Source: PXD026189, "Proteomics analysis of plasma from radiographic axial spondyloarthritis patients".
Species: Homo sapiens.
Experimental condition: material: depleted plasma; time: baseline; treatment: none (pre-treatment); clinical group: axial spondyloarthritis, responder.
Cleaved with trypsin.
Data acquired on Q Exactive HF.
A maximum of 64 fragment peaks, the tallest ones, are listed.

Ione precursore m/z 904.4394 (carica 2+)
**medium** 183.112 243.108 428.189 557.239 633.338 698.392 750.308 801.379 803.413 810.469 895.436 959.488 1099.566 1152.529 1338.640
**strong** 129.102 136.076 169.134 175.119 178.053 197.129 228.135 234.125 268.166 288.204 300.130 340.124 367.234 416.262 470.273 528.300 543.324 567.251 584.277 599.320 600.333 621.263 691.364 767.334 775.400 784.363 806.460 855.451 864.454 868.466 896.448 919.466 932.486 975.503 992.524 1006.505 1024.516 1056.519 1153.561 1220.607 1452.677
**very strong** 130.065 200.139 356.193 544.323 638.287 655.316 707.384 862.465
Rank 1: NLQNNAEW[Dioxidation]VYQGAIR (prob. 90%)
Mods: dioxidation on W8
Chemical formula: C78H118N24O26
Calculated mass: 1806.8649 Da
Bonds covered: 12 of 14
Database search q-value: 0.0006
Species: Homo sapiens
Observed mass: 1806.864 Da
Fragment assignments: 707.384 y6, 200.139 a2, 356.193 b3, 544.323 y5, 638.287 b6-NH3, 655.316 b6, 767.334 b7-NH3, 228.135 b2, 175.119 y1, 416.262 y4, 806.460 y7, 136.076 imm Y, 784.363 b7, 1024.516 y8, 567.251 b5-NH3, 584.277 b5, 1153.561 y9, 1452.677 y12, 300.130 internal NNA, 288.204 y2, 428.189 internal QNNA, 895.436 precursor-H2O++, 243.108 internal QN, 1338.640 y11